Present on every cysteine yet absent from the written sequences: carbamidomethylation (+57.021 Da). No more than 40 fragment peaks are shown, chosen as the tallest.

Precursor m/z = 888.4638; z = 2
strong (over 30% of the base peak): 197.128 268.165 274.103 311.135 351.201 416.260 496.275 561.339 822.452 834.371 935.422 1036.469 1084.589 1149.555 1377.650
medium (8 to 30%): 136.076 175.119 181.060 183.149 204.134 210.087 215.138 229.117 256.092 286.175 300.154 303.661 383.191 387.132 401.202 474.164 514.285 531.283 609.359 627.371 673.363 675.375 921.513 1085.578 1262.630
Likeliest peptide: no confident match

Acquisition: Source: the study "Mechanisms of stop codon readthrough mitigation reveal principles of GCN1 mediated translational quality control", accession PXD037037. Species listed for the study: Caenorhabditis elegans and Homo sapiens. The enzyme used for digestion was trypsin. Data were collected with HCD fragmentation on Q Exactive HF.